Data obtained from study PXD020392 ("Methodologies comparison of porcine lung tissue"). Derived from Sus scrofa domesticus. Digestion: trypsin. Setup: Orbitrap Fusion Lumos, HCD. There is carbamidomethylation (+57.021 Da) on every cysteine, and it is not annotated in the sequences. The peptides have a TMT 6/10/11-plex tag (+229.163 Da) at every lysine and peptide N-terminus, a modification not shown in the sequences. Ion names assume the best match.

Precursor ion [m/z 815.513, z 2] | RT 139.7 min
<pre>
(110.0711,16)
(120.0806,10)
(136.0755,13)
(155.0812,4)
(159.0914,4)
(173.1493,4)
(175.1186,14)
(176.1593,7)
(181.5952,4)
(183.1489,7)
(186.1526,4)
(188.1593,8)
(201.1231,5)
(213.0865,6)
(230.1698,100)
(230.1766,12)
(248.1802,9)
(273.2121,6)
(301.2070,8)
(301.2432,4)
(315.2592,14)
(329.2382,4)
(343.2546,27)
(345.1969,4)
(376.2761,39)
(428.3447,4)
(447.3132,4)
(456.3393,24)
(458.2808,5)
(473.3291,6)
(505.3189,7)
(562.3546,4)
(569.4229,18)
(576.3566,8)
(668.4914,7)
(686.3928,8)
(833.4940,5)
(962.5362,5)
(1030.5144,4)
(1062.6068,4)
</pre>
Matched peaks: 230.1698 cleaved tag | 315.2592 a1 | 343.2546 b1 | 376.2761 y1 | 428.3447 a2 | 456.3393 b2 | 505.3189 y2 | 569.4229 b3 | 576.3566 y3 | 668.4914 b4 | 833.4940 y6 | 962.5362 y7
Likeliest peptide: LLLVEGSIAEK
Match confidence: 99%
Modified residues: only the fixed ones
Explained intensity: 58%
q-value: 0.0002
Protein's organism: Sus scrofa
Neutral mass: 1629.011 Da
Stretches of unproven order: G6-I8